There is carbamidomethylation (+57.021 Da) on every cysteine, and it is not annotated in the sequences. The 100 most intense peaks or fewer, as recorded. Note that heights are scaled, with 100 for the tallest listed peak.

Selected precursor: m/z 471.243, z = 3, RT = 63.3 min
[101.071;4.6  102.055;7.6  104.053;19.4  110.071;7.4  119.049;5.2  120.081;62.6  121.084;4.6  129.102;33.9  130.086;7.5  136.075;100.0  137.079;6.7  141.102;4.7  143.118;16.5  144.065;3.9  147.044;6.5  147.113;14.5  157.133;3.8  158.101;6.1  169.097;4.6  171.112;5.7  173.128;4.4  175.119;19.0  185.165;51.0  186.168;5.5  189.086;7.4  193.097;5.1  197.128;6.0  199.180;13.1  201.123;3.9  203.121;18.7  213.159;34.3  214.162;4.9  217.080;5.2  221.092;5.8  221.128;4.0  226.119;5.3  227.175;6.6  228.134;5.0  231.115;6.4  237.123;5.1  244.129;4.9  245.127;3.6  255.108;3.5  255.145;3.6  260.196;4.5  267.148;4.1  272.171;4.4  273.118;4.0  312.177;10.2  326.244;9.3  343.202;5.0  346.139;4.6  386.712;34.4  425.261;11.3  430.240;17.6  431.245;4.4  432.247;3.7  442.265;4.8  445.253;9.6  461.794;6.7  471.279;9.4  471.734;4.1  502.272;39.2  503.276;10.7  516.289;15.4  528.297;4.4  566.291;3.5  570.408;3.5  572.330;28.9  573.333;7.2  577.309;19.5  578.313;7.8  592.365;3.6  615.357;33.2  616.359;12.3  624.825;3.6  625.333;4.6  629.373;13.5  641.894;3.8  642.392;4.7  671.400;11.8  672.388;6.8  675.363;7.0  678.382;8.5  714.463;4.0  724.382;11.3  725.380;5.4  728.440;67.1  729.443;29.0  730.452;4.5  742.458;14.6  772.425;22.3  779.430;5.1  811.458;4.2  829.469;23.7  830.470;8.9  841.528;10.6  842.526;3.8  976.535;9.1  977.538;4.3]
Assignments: 110.071 imm. H, 120.081 imm. F, 121.084 imm. F isotope, 136.075 imm. Y, 137.079 imm. Y isotope, 175.119 y1, 193.097 a2, 221.092 b2, 273.118 internal-GGGT, 312.177 y2, 425.261 y3, 572.330 y4, 573.333 y4 isotope, 624.825 y12++, 625.333 y12++ isotope, 671.400 y5, 811.458 y7-H2O, 829.469 y7, 830.470 y7 isotope, 976.535 y8, 977.538 y8 isotope
Best hit: YGGGTFGTVFIHR, probability 99%
Theoretical neutral mass: 1410.7044 Da
Share of listed intensity explained: 29%
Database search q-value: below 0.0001
Precursor neutral mass: 1410.707 Da
Probably mixed in: MVVDKVILAAQAR/3 at m/z 471.95, with 231.115 b2, 445.253 y4, 516.289 y5, 629.373 y6, 742.458 y7, 841.528 y8

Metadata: Digestion of the proteins employed trypsin. Fragmentation by HCD; spectra measured on Orbitrap Exploris 480.